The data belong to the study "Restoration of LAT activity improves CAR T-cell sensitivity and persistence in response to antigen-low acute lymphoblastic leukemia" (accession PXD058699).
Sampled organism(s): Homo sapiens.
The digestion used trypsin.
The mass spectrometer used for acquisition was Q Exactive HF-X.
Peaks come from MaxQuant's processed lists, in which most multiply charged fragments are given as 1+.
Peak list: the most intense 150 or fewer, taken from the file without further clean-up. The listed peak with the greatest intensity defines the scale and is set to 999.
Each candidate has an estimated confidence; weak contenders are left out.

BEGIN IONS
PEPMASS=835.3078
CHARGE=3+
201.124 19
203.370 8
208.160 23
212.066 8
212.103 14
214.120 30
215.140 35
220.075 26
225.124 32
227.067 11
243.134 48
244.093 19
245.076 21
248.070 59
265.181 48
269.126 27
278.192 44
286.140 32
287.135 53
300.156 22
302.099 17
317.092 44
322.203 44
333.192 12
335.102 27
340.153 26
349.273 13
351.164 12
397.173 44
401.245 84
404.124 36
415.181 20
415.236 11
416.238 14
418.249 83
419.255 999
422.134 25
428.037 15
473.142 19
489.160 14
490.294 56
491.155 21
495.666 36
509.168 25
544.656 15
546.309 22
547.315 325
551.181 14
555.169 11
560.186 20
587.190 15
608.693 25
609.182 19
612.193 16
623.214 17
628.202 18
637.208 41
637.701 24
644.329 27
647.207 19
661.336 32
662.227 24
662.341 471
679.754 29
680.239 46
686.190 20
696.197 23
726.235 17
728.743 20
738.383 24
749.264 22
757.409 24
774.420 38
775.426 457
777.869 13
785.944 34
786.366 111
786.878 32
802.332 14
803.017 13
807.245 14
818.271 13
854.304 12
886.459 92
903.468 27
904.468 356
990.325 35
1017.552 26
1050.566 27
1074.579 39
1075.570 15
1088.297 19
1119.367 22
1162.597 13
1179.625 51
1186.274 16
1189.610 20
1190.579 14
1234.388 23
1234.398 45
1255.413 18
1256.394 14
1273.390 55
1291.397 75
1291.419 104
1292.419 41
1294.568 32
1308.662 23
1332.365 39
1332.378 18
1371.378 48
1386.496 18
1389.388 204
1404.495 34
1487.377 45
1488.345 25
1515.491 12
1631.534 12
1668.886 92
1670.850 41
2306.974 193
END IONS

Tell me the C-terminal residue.
It is lysine (K).

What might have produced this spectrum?
C(+57.02)SSSSGGGS(+79.97)S(+79.97)GDEDGLELDGAPGGGK(+4.03) (0.98)

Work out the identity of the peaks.
208.160 y2+, 212.103 int PGG, 215.140 int LE-CO, 220.075 a2+, 225.124 int LE-H2O, 227.067 int DE-H2O, 243.134 int LE, 244.093 int DGA, 245.076 int DE, 248.070 b2+, 265.181 y3+, 269.126 int PGGG, 286.140 int DGL, 300.156 int GLE, 302.099 int GDE, 317.092 b3-H2O+, 322.203 y4+, 335.102 b3+, 404.124 b4-H2O+, 415.181 int EDGL, 419.255 y5+, 422.134 b4+, 490.294 y6+, 491.155 b5-H2O+, 509.168 b5+, 547.315 y7+, 623.214 b7+, 644.329 y8-H2O+, 662.227 b8-H2O+, 662.341 y8+, 680.239 b8+, 757.409 y9-H2O+, 775.426 y9+, 886.459 y10-H2O+, 904.468 y10+, 1017.552 y11+, 1074.579 y12+, 1088.297 b12-H3PO4+, 1186.274 b12+, 1189.610 y13+, 1332.365 b14-H3PO4+, 1389.388 b15-H3PO4+, 1487.377 b15+, 1631.534 b17-H3PO4+

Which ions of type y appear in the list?
y2, y3, y4, y5, y6, y7, y8, y9, y10, y11, y12 and y13.

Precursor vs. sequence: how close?
That is an error of -0.7 ppm, since the calculated m/z is 835.3084.

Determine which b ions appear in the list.
b2, b3, b4, b5, b7, b8, b12 and b15.